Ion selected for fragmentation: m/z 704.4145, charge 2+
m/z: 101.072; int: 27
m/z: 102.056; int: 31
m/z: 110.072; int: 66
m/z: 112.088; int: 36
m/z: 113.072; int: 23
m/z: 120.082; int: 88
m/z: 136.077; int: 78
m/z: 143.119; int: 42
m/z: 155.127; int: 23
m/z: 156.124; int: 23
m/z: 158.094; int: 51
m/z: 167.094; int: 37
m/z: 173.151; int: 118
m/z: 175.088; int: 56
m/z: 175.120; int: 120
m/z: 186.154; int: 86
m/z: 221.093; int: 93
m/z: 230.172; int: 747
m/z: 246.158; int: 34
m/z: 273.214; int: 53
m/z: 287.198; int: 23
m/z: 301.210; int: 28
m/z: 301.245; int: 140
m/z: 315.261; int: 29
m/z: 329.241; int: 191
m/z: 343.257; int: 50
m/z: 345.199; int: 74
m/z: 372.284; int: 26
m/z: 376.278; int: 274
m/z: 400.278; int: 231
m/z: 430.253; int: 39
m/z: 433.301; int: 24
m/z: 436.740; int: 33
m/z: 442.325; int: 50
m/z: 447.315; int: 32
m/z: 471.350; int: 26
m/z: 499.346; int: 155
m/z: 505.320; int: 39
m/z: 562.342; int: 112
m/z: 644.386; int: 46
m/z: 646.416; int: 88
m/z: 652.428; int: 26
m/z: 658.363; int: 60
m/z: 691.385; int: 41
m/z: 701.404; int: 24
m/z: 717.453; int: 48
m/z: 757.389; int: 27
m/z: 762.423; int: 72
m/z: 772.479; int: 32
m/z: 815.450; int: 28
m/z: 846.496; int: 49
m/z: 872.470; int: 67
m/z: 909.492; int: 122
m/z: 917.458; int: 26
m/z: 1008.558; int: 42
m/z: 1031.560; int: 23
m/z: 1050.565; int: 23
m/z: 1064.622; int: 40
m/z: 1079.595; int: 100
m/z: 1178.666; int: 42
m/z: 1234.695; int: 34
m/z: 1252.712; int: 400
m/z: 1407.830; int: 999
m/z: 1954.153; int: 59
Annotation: precursor (1407.830), cleaved tag (230.172), y1 (376.278), b2 (400.278), b1 (329.241), b3 (499.346), a1 (301.245), y6 (909.492), y3 (562.342), y8 (1079.595), imm. F (120.082), b4 (646.416), y5 (762.423), b6 (846.496), b5 (717.453), y7 (1008.558), y4 (691.385), y2 (505.320), imm. E (102.056), a3 (471.350), a2 (372.284)
Best candidate: [TMT6plex]-VAVFAQ[Deamidated]GEK[TMT6plex] - 0.99
PTMs: a TMT 6/10/11-plex tag on the N-terminus, deamidation on Q6 and a TMT 6/10/11-plex tag on K9
Molecular formula: C59[13C]8H108N12[15N]2O18
Calculated monoisotopic mass: 1406.8175 Da
Mass error: -2.2 ppm
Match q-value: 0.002
Source protein: Large ribosomal subunit protein uL1 (rplA, Q0K603)
Protein positions: 75-83
Taxon: Cupriavidus necator
Neutral mass: 1406.814 Da

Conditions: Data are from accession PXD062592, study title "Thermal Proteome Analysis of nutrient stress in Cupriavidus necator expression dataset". Species sampled: Cupriavidus necator H16. Cells lysed in urea or heated over a 30–100 °C gradient then lysed; tryptic digestion, TMT-10plex labelling for thermal profiling; nano-LC C18, 300 min gradient; Q Exactive positive mode, top-12 DDA HCD; MaxQuant search. Conditions of this sample: strain: H16; material: cells. The protease here was trypsin. Spectra from Q Exactive. Fragment m/z values are singly charged equivalents where a charge could be assigned, and as recorded otherwise.